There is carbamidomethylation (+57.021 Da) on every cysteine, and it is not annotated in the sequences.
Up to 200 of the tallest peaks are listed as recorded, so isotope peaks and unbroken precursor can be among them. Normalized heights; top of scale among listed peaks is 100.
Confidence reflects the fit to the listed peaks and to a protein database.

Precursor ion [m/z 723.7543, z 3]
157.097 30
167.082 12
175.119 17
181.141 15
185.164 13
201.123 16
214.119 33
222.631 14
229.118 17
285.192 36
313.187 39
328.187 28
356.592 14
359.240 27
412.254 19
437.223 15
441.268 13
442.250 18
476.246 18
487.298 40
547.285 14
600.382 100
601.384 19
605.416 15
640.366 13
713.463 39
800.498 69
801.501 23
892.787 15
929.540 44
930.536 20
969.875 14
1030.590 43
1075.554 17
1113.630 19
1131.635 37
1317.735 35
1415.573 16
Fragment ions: 175.119 [y1 +R], 359.240 [y3 +AL], 487.298 [y4 +Q], 600.382 [y5 +L], 713.463 [y6 +L], 800.498 [y7 +S], 929.540 [y8 +E], 1030.590 [y9 +T], 1131.635 [y10 +T], 1317.735 [y12 +SV], 157.097 [b2 +GV], 214.119 [b3 +G], 313.187 [b4 +V], 412.254 [b5 +V], 640.366 [b7 +LD], 1113.630 [y10-H2O], 285.192 [a4], 201.123 [int(VT)], 229.118 [int(LD)], 328.187 [int(VLD)], 441.268 [int(VLDI)], 601.384 [y5 isotope], 801.501 [y7 isotope], 930.536 [y8 isotope]
Peptide call: GVGVVLDIVSVTTESLLQALR
Reliability: 99%
Modified residues: none
Elemental formula: C96H169N25O31
Intensity explained: 79%
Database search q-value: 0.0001
Observed mass: 2168.241 Da

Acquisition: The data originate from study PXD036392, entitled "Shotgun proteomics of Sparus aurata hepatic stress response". Source species: Sparus aurata. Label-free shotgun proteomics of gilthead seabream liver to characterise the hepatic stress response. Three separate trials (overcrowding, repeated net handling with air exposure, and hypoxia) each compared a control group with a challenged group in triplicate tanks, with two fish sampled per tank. Conditions of this sample: material: liver; trial: net handling; time: 45 days. Enzyme: trypsin. The instrument was Q Exactive.